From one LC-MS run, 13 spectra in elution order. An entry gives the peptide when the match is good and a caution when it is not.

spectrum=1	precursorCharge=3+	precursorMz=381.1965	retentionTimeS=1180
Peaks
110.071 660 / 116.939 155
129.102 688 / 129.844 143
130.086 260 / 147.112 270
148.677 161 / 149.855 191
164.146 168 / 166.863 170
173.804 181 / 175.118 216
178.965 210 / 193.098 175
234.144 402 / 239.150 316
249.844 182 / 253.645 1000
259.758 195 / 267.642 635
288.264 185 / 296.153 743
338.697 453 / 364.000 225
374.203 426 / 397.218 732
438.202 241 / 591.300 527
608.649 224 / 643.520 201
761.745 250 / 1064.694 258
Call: [+26.0157]-VRDHGLGM[+15.9949]SK
Est. probability: 85%
Matched intensity: 51%
Protein match: histidine kinase (Fjoh_3461, A5FE88)
Annotated peaks: 110.071 imm. H, 129.102 y1-H2O, 130.086 y1-NH3, 147.112 y1, 234.144 y2, 267.642 b4^2, 296.153 b5^2, 374.203 y4-CH4SO, 397.218 b3, 438.202 y4, 591.300 b5

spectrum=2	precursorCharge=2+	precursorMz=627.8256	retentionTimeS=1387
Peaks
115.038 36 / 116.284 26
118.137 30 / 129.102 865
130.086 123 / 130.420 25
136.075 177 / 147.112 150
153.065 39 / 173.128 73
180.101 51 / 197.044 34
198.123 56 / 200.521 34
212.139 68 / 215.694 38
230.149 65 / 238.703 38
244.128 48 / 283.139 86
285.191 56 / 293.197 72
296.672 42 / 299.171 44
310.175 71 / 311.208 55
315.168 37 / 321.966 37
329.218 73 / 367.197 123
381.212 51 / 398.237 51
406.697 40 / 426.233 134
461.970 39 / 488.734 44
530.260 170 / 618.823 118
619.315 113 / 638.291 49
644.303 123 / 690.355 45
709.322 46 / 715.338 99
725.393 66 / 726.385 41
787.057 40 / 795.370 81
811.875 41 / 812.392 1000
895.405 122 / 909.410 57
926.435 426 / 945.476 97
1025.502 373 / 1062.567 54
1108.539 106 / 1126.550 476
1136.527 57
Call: KTVNPANYGYK
Est. probability: 99%
Matched intensity: 79%
Protein match: RagB/SusD domain protein (Fjoh_4815, A5FAF6)
Annotated peaks: 129.102 y1-H2O, 130.086 y1-NH3, 136.075 imm. Y, 147.112 y1, 212.139 b2-H2O, 230.149 b2, 283.139 internal NPA, 310.175 y2, 311.208 b3-H2O, 315.168 internal TVN, 329.218 b3, 367.197 y3, 406.697 y7^2, 426.233 b4-NH3, 530.260 y4, 618.823 parent-H2O^2, 619.315 parent-NH3^2, 644.303 y5, 715.338 y6, 725.393 b7, 795.370 y7-NH3, 812.392 y7, 909.410 y8-NH3, 926.435 y8, 945.476 b9, 1025.502 y9, 1108.539 b10, 1126.550 y10

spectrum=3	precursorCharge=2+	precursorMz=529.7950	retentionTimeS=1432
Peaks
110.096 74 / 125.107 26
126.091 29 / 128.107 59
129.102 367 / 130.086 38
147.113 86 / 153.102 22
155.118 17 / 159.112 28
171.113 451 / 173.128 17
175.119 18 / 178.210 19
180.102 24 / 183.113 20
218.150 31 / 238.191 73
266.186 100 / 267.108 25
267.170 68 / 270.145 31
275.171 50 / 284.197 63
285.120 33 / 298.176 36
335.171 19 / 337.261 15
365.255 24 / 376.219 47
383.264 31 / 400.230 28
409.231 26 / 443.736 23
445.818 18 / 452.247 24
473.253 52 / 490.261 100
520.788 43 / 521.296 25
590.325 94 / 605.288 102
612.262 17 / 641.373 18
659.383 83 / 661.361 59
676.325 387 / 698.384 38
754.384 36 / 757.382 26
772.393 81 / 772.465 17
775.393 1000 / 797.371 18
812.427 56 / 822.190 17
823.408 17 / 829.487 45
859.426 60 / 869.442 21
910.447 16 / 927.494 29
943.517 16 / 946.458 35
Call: [+42.0106]-LKVADNTGAK
Est. probability: 75%
Alternative assignments: LK[+42.0106]VADNTGAK [15%]
Localization is not certain.
Protein match: Large ribosomal subunit protein uL14 (rplN, A5FMZ0)
Annotated peaks (first sequence): 128.107 a1, 129.102 y1-H2O, 130.086 y1-NH3, 147.113 y1, 171.113 internal VA, 218.150 y2, 266.186 b2-H2O, 267.170 b2-NH3, 275.171 y3, 284.197 b2, 365.255 b3-H2O, 376.219 y4, 383.264 b3, 443.736 y9-NH3^2, 452.247 y9^2, 490.261 y5, 520.788 parent-H2O^2, 605.288 y6, 676.325 y7, 757.382 y8-H2O, 775.393 y8

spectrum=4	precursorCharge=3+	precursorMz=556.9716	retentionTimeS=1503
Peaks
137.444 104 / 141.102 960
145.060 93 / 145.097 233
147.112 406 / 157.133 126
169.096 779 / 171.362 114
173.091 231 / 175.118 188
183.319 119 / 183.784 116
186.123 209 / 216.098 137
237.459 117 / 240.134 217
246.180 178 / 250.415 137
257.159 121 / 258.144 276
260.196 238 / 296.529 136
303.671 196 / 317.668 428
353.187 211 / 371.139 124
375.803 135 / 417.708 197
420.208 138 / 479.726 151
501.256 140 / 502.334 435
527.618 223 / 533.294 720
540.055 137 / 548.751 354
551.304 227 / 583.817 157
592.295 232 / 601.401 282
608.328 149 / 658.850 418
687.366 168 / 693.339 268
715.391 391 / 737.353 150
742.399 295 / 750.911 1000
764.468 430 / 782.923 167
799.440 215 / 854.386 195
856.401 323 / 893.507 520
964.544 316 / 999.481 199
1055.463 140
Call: APALTNHAEYVAK[+57.0215]VK
Est. probability: 70%
Annotated peaks: 141.102 a2, 147.112 y1, 169.096 b2, 216.098 internal TN, 240.134 b3, 246.180 y2, 257.159 internal AK[+57.0215], 353.187 b7^2, 502.334 y4, 533.294 y14^3, 551.304 y9^2, 601.401 y5, 608.328 y10^2, 658.850 y11^2, 715.391 y12^2, 742.399 y13-NH3^2, 750.911 y13^2, 764.468 y6, 799.440 y14^2, 893.507 y7, 964.544 y8

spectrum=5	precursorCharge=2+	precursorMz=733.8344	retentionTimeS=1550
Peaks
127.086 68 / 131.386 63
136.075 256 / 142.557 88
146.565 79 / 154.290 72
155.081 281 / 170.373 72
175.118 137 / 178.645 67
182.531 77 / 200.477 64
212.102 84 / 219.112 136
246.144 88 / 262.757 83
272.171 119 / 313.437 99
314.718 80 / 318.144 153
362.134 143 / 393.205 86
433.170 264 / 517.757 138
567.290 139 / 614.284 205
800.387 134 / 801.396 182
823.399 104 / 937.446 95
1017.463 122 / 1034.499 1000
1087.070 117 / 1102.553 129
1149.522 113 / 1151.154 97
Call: [+26.0157]-AGYDPNQQQYTR
Est. probability: 90%
Matched intensity: 54%
Protein match: Chaperone DnaJ domain protein (Fjoh_2374, A5FHB1)
Annotated peaks: 127.086 a2, 136.075 imm. Y, 155.081 b2, 175.118 y1, 212.102 internal PN, 318.144 b3, 433.170 b4, 517.757 y8^2, 567.290 y4, 823.399 y6, 937.446 y7, 1034.499 y8, 1149.522 y9

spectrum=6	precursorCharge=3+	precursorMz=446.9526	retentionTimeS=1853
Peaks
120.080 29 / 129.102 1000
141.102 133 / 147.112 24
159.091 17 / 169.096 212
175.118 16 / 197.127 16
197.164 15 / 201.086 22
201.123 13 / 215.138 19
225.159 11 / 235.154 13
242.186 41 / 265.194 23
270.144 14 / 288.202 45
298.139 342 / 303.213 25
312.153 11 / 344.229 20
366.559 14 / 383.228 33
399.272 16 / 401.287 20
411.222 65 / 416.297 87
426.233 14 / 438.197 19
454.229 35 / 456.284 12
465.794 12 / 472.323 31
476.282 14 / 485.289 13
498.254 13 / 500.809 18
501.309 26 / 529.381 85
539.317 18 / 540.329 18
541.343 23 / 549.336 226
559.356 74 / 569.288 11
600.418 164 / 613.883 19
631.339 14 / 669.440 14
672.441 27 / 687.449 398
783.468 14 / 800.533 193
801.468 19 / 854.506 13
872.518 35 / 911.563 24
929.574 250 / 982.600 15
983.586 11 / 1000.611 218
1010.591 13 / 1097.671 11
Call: IKPAEISAILRK
Est. probability: 99%
Matched intensity: 86%
Protein match: ATP synthase subunit alpha (atpA, A5FL34)
Annotated peaks: 129.102 y1-H2O, 141.102 internal PA-CO, 147.112 y1, 169.096 internal PA, 197.127 b4-NH3^2, 201.086 internal AE, 201.123 internal IS, 225.159 b2-NH3, 242.186 b2, 265.194 y4^2, 298.139 internal PAE, 303.213 y2, 344.229 y6^2, 366.559 y10^3, 399.272 y3-NH3, 411.222 internal PAEI, 416.297 y3, 426.233 internal KPAE, 456.284 y8-H2O^2, 498.254 internal PAEIS, 500.809 y9^2, 529.381 y4, 539.317 b5, 540.329 y10-H2O^2, 549.336 y10^2, 569.288 internal PAEISA, 600.418 y5, 669.440 y6-H2O, 687.449 y6, 800.533 y7, 911.563 y8-H2O, 929.574 y8, 982.600 y9-H2O, 983.586 y9-NH3, 1000.611 y9, 1097.671 y10

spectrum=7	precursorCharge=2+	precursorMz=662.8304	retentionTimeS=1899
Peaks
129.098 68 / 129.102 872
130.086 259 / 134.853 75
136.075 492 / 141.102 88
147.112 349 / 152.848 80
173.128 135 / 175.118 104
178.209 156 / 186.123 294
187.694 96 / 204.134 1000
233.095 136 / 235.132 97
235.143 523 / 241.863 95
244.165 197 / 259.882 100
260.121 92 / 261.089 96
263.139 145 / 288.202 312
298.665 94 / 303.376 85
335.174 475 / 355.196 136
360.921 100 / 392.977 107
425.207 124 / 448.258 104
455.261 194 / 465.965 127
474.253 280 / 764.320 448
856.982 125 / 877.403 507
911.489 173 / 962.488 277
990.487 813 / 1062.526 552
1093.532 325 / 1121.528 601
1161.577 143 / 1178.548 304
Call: YVDDRDILMGK
Est. probability: 99%
Matched intensity: 72%
Protein match: GldN (gldN, A5FIT1)
Annotated peaks: 129.102 y1-H2O, 130.086 y1-NH3, 136.075 imm. Y, 147.112 y1, 186.123 y2-H2O, 204.134 y2, 235.143 a2, 263.139 b2, 335.174 y3, 448.258 y4, 474.253 y8^2, 764.320 b6, 877.403 b7, 962.488 a8, 990.487 b8, 1062.526 y9, 1093.532 a9, 1121.528 b9, 1178.548 b10

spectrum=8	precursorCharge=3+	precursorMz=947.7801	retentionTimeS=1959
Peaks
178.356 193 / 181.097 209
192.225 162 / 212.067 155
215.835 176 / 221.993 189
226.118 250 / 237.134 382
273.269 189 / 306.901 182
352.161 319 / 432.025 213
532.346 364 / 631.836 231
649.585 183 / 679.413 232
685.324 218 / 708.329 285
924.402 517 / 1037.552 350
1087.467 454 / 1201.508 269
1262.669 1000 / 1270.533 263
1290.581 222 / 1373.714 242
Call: VHDINESEYNSYQPQSGDVFK[+57.0215]VTK
Est. probability: 35%
Annotated peaks: 226.118 internal QP, 237.134 b2, 352.161 b3, 532.346 y4, 631.836 y11^2, 679.413 y5, 708.329 b6, 924.402 b8, 1037.552 y9, 1087.467 b9, 1201.508 b10, 1262.669 y11, 1270.533 b11-H2O, 1373.714 y12-NH3

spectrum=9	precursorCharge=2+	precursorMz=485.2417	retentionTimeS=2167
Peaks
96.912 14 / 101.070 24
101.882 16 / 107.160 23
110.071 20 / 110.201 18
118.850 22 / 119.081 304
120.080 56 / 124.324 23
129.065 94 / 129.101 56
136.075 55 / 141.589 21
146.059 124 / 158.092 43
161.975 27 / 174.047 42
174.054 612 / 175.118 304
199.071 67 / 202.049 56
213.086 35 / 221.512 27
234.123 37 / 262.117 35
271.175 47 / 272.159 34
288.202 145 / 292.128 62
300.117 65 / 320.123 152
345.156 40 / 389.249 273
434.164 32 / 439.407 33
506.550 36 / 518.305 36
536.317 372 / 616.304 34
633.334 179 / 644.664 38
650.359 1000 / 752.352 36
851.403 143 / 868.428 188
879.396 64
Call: TW[+31.9898]NFTLR
Est. probability: 90%
Matched intensity: 60%
Protein match: SusC-like TonB-dependent receptor (Fjoh_0736, A5FLZ8)
Annotated peaks: 120.080 imm. F, 158.092 y1-NH3, 175.118 y1, 234.123 internal NF-CO, 262.117 internal NF, 271.175 y2-NH3, 288.202 y2, 292.128 a2, 320.123 b2, 389.249 y3, 434.164 b3, 518.305 y4-H2O, 536.317 y4, 633.334 y5-NH3, 650.359 y5, 851.403 y6-NH3, 868.428 y6

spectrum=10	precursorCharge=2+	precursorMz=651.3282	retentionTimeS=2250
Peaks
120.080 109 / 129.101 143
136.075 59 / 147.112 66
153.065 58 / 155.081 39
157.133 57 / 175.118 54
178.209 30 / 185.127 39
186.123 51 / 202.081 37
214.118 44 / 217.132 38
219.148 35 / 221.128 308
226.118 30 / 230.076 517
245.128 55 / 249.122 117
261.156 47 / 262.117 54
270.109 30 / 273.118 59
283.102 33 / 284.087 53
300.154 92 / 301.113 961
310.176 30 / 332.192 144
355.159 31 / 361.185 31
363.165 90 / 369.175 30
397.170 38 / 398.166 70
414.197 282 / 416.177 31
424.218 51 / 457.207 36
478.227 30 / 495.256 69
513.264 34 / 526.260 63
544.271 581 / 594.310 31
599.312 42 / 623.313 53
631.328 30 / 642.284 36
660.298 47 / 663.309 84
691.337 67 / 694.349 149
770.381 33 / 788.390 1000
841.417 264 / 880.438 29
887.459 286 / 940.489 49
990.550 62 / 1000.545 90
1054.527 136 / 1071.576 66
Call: NDALVPFPDGQK via the M+1 peak
Est. probability: 99%
Matched intensity: 70%
Protein match: Periplasmic ligand-binding sensor protein (Fjoh_4178, A5FC75)
Annotated peaks: 120.080 imm. F, 129.101 y1-H2O, 147.112 y1, 157.133 internal AL-CO, 185.127 internal AL, 202.081 a2, 217.132 internal PF-CO, 230.076 b2, 245.128 internal PF, 270.109 internal PDG, 273.118 a3, 283.102 b3-H2O, 284.087 b3-NH3, 300.154 internal DAL, 301.113 b3, 332.192 y3, 397.170 b4-NH3, 398.166 internal PDGQ, 414.197 b4, 457.207 internal PFPD, 495.256 b5-H2O, 513.264 b5, 526.260 y5-H2O, 544.271 y5, 642.284 internal PFPDGQ, 691.337 y6, 770.381 y7-H2O, 788.390 y7, 887.459 y8, 1000.545 y9, 1071.576 y10

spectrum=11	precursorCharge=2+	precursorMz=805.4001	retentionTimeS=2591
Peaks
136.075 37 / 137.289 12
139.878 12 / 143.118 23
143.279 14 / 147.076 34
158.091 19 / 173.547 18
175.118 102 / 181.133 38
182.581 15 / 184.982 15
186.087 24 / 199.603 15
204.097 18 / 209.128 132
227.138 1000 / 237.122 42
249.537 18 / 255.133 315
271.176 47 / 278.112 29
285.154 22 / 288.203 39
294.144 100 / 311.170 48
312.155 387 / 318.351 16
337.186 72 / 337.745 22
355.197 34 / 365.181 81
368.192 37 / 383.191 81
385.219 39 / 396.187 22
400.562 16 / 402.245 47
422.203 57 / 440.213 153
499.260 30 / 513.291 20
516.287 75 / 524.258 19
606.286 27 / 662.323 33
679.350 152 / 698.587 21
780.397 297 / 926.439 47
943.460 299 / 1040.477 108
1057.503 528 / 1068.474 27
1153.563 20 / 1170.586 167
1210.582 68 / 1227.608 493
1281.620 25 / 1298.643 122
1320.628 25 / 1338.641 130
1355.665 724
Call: [+26.0157]-EVGAGLNYTYNNLR
Est. probability: 85%
Matched intensity: 89%
Protein match: TonB-dependent receptor (Fjoh_1260, A5FKG9)
Annotated peaks: 136.075 imm. Y, 158.091 y1-NH3, 175.118 y1, 186.087 internal GAG, 227.138 a2, 237.122 b2-H2O, 255.133 b2, 271.176 y2-NH3, 278.112 internal NY, 285.154 internal GLN, 288.203 y2, 294.144 b3-H2O, 312.155 b3, 355.197 a4, 365.181 b4-H2O, 383.191 b4, 385.219 y3-NH3, 402.245 y3, 422.203 b5-H2O, 440.213 b5, 499.260 y4-NH3, 516.287 y4, 662.323 y5-NH3, 679.350 y5, 780.397 y6, 926.439 y7-NH3, 943.460 y7, 1040.477 y8-NH3, 1057.503 y8, 1153.563 y9-NH3, 1170.586 y9, 1210.582 y10-NH3, 1227.608 y10, 1281.620 y11-NH3, 1298.643 y11, 1338.641 y12-NH3, 1355.665 y12

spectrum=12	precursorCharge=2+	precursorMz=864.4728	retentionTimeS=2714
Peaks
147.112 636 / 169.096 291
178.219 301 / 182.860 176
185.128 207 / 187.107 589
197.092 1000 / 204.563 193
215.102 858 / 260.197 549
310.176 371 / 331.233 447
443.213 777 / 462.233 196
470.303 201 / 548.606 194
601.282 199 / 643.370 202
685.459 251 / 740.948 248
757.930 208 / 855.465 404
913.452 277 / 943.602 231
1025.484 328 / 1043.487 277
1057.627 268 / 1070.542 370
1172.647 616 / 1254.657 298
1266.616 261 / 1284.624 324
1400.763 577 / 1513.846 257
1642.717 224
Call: [+42.0106]-ATIDLDDKELQIAIK
Est. probability: 85%
Matched intensity: 72%
Protein match: Outer membrane transport energization protein ExbD (Fjoh_0492, A5FMP3)
Annotated peaks: 147.112 y1, 185.128 internal IA, 187.107 a2, 197.092 b2-H2O, 215.102 b2, 260.197 y2, 310.176 b3-H2O, 331.233 y3, 443.213 b4, 643.370 y11^2, 685.459 y6, 855.465 parent-H2O^2, 1025.484 b9-H2O, 1043.487 b9, 1057.627 y9, 1172.647 y10, 1266.616 b11-H2O, 1284.624 b11, 1400.763 y12, 1513.846 y13

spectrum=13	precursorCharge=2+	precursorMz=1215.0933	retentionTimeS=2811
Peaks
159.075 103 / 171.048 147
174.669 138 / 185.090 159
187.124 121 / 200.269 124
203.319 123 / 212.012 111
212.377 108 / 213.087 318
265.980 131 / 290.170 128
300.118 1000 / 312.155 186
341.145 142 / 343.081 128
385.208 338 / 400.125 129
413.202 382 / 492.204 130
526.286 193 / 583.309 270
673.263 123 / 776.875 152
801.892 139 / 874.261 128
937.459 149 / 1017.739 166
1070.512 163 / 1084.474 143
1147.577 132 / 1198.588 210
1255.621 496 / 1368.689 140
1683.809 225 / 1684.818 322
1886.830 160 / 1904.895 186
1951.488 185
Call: [+26.0157]-SADIIGYADEIGKTSYNTELSR
Est. probability: 40%
Annotated peaks: 185.090 b2, 300.118 b3, 385.208 a4, 413.202 b4, 526.286 b5, 583.309 b6, 1070.512 y9, 1198.588 y10, 1255.621 y11, 1368.689 y12, 1683.809 y15, 1684.818 y15 13C

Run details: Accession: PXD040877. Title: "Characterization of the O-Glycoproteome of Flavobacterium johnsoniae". Derived from Flavobacterium johnsoniae UW101. The protease used was trypsin. Acquisition instrument: Orbitrap Fusion Lumos.